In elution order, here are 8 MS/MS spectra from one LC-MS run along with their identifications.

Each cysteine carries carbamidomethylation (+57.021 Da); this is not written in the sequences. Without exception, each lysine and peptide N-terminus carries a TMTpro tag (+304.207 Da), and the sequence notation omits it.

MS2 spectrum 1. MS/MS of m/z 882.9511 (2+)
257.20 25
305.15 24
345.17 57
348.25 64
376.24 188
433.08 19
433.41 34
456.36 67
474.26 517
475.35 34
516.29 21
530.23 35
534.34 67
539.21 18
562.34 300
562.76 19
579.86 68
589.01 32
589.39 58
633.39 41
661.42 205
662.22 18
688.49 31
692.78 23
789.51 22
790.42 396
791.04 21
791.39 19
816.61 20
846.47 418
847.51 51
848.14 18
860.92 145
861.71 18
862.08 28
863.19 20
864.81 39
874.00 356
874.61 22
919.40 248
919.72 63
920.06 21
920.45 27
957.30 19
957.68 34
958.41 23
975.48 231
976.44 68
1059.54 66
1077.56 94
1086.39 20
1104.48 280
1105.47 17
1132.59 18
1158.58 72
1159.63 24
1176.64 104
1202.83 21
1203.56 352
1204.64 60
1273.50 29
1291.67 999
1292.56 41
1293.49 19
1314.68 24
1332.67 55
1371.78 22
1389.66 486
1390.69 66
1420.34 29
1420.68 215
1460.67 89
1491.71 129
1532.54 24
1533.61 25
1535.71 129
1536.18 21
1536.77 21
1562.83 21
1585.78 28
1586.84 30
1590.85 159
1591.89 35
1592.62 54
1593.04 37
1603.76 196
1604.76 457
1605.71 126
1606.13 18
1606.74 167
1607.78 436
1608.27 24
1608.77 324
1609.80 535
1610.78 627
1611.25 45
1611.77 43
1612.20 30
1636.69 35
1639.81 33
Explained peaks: y3 (345.17) | y4 (474.26) | y5 (589.39) | y6 (688.49) | y7 (789.51) | y8 (846.47) | y9 (975.48) | y10 (1104.48) | y11 (1203.56) | y12 (1332.67) | y13 (1389.66) | b1 (376.24) | b2 (433.41) | b3 (562.34) | b4 (661.42) | b5 (790.42) | b6 (919.40) | b8 (1077.56) | b9 (1176.64) | b10 (1291.67) | b11 (1420.68) | b12 (1491.71) | b13 (1590.85) | y2-NH3 (257.20) | y12-H2O (1314.68) | b8-H2O (1059.54) | b9-H2O (1158.58) | a1 (348.25) | a3 (534.34) | a4 (633.39) | a13 (1562.83) | precursor-H2O 2+ (874.00) | y4 isotope (475.35) | b4 isotope (662.22) | y8 isotope (847.51) | y10 isotope (1105.47) | b9-H2O isotope (1159.63) | y11 isotope (1204.64) | b10 isotope (1292.56) | y13 isotope (1390.69) | b13 isotope (1591.89)
Leading candidate: AGEVEEGTVDEAVR (confident)
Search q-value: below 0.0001

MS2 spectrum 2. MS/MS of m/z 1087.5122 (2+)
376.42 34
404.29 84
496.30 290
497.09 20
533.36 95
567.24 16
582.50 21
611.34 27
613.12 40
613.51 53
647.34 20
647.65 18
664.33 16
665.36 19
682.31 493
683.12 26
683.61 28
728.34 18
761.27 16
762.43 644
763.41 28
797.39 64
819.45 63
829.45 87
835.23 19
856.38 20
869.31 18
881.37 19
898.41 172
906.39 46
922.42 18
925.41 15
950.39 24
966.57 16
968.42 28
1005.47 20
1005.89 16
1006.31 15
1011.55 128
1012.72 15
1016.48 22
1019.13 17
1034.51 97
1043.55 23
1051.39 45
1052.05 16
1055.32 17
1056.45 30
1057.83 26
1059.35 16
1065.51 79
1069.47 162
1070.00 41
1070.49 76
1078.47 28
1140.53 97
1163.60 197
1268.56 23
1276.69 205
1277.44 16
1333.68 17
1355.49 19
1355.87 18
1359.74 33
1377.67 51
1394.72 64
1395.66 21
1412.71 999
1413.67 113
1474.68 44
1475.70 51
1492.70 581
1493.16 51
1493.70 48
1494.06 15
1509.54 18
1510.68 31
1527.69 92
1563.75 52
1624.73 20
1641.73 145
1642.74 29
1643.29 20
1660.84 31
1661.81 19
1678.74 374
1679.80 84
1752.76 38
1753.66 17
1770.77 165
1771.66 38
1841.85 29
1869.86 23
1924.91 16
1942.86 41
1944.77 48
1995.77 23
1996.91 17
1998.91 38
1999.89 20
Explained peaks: y4 (496.30) | y5 (611.34) | y6 (682.31) | y7 (797.39) | y8 (898.41) | y9 (1011.55) | y10 (1140.53) | y11 (1268.56) | y13 (1412.71) | y14 (1527.69) | y15 (1641.73) | y16 (1770.77) | b1 (404.29) | b2 (533.36) | b4 (762.43) | b5 (819.45) | b6 (906.39) | b7 (1034.51) | b8 (1163.60) | b9 (1276.69) | b10 (1377.67) | b11 (1492.70) | b12 (1563.75) | b13 (1678.74) | b14 (1841.85) | b15 (1942.86) | b16 (1999.89) | y13-H2O (1394.72) | y14-NH3 (1510.68) | y16-H2O (1752.76) | b7-H2O (1016.48) | b10-H2O (1359.74) | b11-H2O (1474.68) | b11-NH3 (1475.70) | b13-H2O (1660.84) | b15-H2O (1924.91) | a1 (376.42) | precursor-H2O 2+ (1078.47) | y6 isotope (683.12) | b4 isotope (763.41) | y9 isotope (1012.72) | y13 isotope (1413.67) | y15 isotope (1642.74) | b13 isotope (1679.80) | y16 isotope (1771.66)
Leading candidate: VENDGSQEITDADYTGR (confident)
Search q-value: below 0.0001

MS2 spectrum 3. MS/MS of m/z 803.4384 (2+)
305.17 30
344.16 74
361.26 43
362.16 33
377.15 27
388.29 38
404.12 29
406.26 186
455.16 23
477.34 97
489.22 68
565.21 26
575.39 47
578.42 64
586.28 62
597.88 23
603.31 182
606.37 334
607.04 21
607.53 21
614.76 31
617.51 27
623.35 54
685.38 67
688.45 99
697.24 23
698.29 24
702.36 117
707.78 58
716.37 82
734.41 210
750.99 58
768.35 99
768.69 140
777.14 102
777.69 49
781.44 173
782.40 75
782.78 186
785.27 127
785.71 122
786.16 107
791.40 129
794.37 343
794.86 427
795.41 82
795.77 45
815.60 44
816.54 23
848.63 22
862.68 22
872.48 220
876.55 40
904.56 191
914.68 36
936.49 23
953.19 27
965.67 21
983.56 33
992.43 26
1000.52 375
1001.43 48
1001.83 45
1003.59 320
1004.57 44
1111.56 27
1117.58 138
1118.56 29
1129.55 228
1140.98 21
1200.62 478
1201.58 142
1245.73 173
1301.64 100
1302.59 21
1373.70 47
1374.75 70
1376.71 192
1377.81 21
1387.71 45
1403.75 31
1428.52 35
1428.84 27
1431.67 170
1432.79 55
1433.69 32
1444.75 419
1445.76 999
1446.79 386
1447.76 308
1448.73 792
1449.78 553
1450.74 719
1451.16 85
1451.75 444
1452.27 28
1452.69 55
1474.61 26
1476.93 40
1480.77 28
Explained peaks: y2 (361.26) | y3 (489.22) | y4 (603.31) | y5 (702.36) | y6 (815.60) | y7 (872.48) | y8 (1000.52) | y9 (1129.55) | y10 (1200.62) | b1 (406.26) | b2 (477.34) | b3 (606.37) | b4 (734.41) | b5 (791.40) | b6 (904.56) | b7 (1003.59) | b8 (1117.58) | b9 (1245.73) | b10 (1431.67) | y2-NH3 (344.16) | y4-NH3 (586.28) | y5-NH3 (685.38) | y8-NH3 (983.56) | y9-H2O (1111.56) | b4-H2O (716.37) | a3 (578.42) | a6 (876.55) | a10 (1403.75) | precursor-H2O 2+ (794.86) | y6 isotope (816.54) | y8 isotope (1001.43) | b7 isotope (1004.57) | b8 isotope (1118.56) | y10 isotope (1201.58) | b10 isotope (1432.79)
Leading candidate: TAEQGLVNQWR (confident)
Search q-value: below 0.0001

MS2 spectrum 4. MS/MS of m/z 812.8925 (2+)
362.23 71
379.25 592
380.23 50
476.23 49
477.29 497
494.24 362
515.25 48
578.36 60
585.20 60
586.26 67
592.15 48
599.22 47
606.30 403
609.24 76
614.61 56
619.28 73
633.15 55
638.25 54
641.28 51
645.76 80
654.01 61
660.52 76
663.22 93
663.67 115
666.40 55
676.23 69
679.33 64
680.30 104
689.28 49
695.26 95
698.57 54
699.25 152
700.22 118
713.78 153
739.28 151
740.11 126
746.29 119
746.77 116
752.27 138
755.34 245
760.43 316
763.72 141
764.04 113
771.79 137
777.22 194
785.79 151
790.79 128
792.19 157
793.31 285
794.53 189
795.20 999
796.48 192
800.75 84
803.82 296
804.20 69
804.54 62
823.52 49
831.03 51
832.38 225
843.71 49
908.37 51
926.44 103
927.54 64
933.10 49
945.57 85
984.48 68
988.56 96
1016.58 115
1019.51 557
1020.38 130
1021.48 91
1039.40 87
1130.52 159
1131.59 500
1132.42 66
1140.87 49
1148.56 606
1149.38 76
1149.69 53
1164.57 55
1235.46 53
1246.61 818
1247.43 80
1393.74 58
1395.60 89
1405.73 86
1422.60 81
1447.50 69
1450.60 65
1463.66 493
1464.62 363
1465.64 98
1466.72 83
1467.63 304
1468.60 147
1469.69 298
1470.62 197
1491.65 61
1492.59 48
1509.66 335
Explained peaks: y3 (379.25) | y4 (494.24) | y5 (609.24) | y6 (680.30) | y7 (793.31) | y9 (1019.51) | y10 (1148.56) | b2 (477.29) | b3 (606.30) | b5 (832.38) | b6 (945.57) | b7 (1016.58) | b8 (1131.59) | b9 (1246.61) | b10 (1393.74) | b11 (1450.60) | y4-H2O (476.23) | y10-H2O (1130.52) | a3 (578.36) | a7 (988.56) | precursor-H2O 2+ (803.82) | y3 isotope (380.23) | y9 isotope (1020.38) | b8 isotope (1132.42) | y10 isotope (1149.38) | b9 isotope (1247.43)
Leading candidate: GDEPELADDFGR (confident)
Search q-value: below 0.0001

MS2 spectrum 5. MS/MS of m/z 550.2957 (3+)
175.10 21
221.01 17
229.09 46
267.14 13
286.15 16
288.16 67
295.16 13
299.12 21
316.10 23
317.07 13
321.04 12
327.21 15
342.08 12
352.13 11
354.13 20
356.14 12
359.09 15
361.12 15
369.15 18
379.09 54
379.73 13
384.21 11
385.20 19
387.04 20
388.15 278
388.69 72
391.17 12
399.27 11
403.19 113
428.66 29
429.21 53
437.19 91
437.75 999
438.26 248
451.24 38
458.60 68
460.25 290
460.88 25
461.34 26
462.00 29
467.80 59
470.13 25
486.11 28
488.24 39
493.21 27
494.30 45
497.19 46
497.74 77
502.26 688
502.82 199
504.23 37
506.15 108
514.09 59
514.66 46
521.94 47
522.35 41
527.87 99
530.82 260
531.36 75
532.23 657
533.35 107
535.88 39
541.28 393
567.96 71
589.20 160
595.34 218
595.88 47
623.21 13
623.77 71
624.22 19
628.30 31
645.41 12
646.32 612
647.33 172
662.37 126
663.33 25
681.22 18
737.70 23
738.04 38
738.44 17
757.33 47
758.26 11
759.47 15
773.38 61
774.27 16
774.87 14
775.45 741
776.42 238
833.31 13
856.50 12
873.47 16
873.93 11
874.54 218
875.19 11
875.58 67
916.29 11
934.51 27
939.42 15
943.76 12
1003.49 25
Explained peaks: y1 (175.10) | y2 (288.16) | y3 (403.19) | y4 (460.25) | y5 (589.20) | y6 (646.32) | y7 2+ (388.15) | y8 2+ (437.75) | y9 2+ (494.30) | b3 (662.37) | b5 (874.54) | b6 (1003.49) | b6 2+ (502.26) | b7 2+ (530.82) | b8 2+ (595.34) | b11 2+ (738.04) | y6-H2O (628.30) | b4 or y7 (775.45) | y6 isotope (647.33) | b3 isotope (663.33)
Leading candidate: VEEIVEGEGDLR (confident)
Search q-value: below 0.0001

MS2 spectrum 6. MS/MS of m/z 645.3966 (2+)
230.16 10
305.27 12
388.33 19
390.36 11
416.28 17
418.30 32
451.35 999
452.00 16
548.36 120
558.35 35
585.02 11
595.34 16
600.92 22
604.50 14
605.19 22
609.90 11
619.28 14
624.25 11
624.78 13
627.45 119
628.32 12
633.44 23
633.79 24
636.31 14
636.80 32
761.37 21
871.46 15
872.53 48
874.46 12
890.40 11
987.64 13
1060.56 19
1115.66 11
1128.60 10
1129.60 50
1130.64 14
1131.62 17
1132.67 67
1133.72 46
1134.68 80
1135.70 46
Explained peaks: y9 (872.53) | b1 (418.30) | b5 (761.37)
Leading candidate: LNASALLGAR (probable)
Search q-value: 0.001

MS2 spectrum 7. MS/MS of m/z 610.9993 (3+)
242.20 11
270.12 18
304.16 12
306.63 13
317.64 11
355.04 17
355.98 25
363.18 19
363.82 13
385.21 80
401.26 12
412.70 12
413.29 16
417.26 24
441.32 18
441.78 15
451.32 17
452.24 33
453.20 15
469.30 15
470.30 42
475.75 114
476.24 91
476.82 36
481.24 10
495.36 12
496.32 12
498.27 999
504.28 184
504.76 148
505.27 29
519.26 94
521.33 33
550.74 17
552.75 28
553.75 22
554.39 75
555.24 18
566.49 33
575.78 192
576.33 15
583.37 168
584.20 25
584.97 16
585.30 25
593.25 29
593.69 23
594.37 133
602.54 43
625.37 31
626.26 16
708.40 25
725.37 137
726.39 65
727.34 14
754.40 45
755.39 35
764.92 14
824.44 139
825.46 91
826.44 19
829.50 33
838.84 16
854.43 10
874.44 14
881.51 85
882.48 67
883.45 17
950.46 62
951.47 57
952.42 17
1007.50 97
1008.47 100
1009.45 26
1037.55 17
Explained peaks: y3 (417.26) | y5 (625.37) | y6 (754.40) | y8 (950.46) | y8 2+ (475.75) | y9 (1007.50) | y9 2+ (504.28) | b1 (452.24) | b3 (725.37) | b4 (824.44) | b5 (881.51) | b2-H2O (594.37) | y5 isotope (626.26) | b3 isotope (726.39) | b4 isotope (825.46)
Leading candidate: FCLVGPVEAHIER (confident)
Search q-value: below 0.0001

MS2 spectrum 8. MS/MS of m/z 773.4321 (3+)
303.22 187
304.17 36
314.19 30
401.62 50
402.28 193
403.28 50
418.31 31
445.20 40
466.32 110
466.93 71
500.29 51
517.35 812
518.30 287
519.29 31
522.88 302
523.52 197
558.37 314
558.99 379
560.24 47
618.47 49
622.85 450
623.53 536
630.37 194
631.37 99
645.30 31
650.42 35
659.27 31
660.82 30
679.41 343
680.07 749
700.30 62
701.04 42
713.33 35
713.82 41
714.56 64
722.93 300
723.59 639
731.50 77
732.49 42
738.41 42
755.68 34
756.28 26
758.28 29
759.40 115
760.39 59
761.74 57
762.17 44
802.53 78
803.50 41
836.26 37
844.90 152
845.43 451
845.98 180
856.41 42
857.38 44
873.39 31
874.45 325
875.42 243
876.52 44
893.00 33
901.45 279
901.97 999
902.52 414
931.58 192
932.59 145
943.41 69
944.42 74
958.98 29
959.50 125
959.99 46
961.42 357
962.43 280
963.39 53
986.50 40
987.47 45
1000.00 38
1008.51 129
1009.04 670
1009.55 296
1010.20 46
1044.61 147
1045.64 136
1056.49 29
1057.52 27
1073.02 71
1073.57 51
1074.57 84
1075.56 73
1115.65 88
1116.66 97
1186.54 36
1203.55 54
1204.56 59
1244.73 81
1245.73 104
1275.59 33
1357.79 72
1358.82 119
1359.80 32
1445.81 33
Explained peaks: y2 (303.22) | y3 (402.28) | y4 (517.35) | y5 (630.37) | y6 (759.40) | y7 (874.45) | y8 (961.42) | y9 (1074.57) | y10 (1203.55) | b1 (418.31) | b3 (618.47) | b4 (731.50) | b5 (802.53) | b6 (931.58) | b6 2+ (466.32) | b7 (1044.61) | b7 2+ (522.88) | b8 (1115.65) | b8 2+ (558.37) | b9 (1244.73) | b9 2+ (622.85) | b10 (1357.79) | b10 2+ (679.41) | b11 2+ (722.93) | b13 2+ (845.43) | b14 2+ (901.97) | b15 2+ (959.50) | b16 2+ (1009.04) | y4-NH3 (500.29) | y7-H2O (856.41) | y7-NH3 (857.38) | y8-NH3 (944.42) | y10-NH3 (1186.54) | y3 isotope (403.28) | y4 isotope (518.30) | y5 isotope (631.37) | b4 isotope (732.49) | y6 isotope (760.39) | b5 isotope (803.50) | b6 isotope (932.59) | y8 isotope (962.43)
Leading candidate: LSLLAEIAELSDEIDVQR (confident)
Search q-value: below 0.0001

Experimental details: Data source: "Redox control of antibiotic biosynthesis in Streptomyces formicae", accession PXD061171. The material is from Streptomyces formicae. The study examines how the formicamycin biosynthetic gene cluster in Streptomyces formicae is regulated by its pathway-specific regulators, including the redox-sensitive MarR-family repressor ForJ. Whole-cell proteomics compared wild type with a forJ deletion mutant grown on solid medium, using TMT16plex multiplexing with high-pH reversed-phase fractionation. Conditions of this sample: material: whole-cell biomass; medium: SFM agar; time: 5 days growth. The peptides come from proteins digested with trypsin. Recorded with CID fragmentation (instrument: Orbitrap Eclipse). Fragments were measured at unit resolution, so match them within 0.5 m/z.